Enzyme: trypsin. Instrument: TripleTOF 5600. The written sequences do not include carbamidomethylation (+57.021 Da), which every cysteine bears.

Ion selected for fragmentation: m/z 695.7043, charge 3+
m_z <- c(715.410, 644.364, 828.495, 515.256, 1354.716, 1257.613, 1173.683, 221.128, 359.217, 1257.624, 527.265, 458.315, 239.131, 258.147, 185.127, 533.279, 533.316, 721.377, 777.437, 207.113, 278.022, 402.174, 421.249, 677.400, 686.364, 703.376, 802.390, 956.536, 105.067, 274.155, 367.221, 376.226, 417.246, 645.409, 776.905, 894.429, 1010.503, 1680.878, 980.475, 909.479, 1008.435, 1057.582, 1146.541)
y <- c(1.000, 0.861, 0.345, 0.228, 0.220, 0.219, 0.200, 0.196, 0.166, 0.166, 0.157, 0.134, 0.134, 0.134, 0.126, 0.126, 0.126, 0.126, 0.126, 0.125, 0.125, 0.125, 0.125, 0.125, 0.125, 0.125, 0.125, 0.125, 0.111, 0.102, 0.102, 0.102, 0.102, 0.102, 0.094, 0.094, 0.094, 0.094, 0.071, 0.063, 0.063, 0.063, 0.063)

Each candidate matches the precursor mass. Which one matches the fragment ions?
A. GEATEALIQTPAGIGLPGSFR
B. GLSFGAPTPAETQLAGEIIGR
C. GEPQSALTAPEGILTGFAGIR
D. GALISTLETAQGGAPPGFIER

GLSFGAPTPAETQLAGEIIGR, listed as B.

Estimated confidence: 0.99
Annotation: internal-LA (185.127); b3 (258.147); y4 (458.315); b6-H2O (515.256); b6 (533.279); y6 (644.364); y7 (715.410); y15^2 (776.905); y8 (828.495); y9 (956.536); b11-H2O (1010.503); y10 (1057.582); b13 (1257.613); y13 (1354.716); y17 (1680.878)